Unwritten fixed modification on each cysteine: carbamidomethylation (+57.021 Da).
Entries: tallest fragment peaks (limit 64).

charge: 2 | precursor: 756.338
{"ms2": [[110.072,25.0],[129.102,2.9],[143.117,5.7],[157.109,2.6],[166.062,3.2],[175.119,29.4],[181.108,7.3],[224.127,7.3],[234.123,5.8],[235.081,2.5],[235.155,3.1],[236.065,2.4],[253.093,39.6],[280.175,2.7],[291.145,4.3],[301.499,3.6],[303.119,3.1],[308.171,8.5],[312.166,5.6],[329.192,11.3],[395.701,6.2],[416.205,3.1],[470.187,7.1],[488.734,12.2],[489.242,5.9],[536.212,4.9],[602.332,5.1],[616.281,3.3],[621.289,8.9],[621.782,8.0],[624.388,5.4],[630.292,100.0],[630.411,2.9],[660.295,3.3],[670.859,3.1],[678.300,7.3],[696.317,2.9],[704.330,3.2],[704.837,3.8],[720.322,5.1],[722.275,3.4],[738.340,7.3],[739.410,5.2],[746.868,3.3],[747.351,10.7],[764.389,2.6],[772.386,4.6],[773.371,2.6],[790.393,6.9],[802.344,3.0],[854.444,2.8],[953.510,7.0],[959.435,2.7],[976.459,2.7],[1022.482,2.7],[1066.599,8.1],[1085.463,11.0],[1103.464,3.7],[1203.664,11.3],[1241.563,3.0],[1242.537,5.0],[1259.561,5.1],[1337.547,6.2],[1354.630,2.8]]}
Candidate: HDPADADWTGRDR (90%)
Modifications: none | Backbone bonds with an ion: 4 of 12 | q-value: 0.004 | Protein match: Transketolase (tkt, A0ABY6I696) | Position in protein: 59-71 | Organism: Streptomyces peucetius | Neutral mass: 1510.661 Da | Order taken from the database: H1-D2, P3-D5, A6-D7, W8-D12
Fragment annotation:
630.292,y(11)(2+)
253.093,b(2)
175.119,y(1)
110.072,H immonium
488.734,y(8)(2+)
621.289,y(11)-H2O(2+)
621.782,y(11)-NH3(2+)
470.187,int. PADAD
790.393,y(6)
395.701,y(6)(2+)
1337.547,b(12)
1242.537,y(11)-NH3
536.212,b(5)
772.386,y(6)-H2O
722.275,b(7)
1241.563,y(11)-H2O
959.435,y(8)-NH3
976.459,y(8)
157.109,y(1)-H2O
773.371,y(6)-NH3
235.081,b(2)-H2O

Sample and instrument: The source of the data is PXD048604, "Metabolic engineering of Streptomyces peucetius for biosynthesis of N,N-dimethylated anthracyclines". Species sampled: Streptomyces peucetius subsp. caesius. The protein sample was treated with trypsin for digestion. Instrument: Q Exactive HF (fragmentation by HCD).